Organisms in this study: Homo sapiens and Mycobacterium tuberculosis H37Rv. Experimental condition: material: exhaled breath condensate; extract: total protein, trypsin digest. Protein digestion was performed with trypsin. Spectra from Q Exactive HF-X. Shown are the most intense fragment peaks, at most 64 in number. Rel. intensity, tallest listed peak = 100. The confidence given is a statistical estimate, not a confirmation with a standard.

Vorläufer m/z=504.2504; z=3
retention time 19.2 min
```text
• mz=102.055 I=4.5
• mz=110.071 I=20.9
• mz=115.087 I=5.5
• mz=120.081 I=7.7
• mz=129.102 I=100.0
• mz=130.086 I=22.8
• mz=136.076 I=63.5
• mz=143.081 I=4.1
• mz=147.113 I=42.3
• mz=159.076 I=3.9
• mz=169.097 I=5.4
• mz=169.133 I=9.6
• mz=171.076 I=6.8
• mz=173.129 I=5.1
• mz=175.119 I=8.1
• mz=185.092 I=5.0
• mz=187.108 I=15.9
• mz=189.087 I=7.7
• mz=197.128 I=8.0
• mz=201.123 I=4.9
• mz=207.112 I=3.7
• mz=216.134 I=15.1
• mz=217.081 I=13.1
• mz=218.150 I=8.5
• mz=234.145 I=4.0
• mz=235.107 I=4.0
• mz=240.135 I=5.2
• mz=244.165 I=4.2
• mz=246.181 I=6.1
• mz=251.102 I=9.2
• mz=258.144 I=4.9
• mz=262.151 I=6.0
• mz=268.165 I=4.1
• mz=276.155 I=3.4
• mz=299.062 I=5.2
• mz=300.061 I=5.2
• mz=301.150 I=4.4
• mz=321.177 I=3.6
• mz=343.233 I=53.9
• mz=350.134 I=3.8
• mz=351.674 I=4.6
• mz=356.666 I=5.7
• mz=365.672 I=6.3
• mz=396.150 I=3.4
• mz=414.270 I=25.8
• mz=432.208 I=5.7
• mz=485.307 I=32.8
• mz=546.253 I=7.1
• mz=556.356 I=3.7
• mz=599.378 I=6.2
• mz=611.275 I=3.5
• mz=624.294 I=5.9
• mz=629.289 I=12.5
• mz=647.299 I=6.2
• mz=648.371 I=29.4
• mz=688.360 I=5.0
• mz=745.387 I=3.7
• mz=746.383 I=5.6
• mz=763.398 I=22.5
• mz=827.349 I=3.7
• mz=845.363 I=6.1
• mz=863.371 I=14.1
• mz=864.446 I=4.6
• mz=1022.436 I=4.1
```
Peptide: SKTDGGTTDYAAPVK - high, 99%
Modified residues: none
Chemical formula: C64H103N17O25
Calculated mass: 1509.7311 Da
Mass error: -1.1 ppm
Backbone bonds with an ion: 11 of 14
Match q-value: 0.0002
From protein: Immunoglobulin heavy variable 3-15 (IGHV3-15, A0A0B4J1V0)
Peak identities: 115.087 = AA-CO internal; 129.102 = y1-H2O; 130.086 = y1-NH3; 136.076 = Imm-Y; 143.081 = AA internal; 147.113 = y1; 159.076 = GT internal; 169.097 = AP internal; 169.133 = PV-CO internal; 189.087 = TD-CO internal; 197.128 = PV internal; 207.112 = YA-CO internal; 216.134 = b2; 217.081 = TD internal; 235.107 = YA internal; 240.135 = AAP internal; 246.181 = y2; 268.165 = APV internal; 343.233 = y3; 350.134 = DYA internal; 365.672 = b8-H2O^2; 414.270 = y4; 432.208 = b4; 485.307 = y5; 546.253 = b6; 629.289 = b7-H2O; 647.299 = b7; 648.371 = y6; 745.387 = y7-H2O; 763.398 = y7; 845.363 = b9-H2O; 863.371 = b9; 864.446 = y8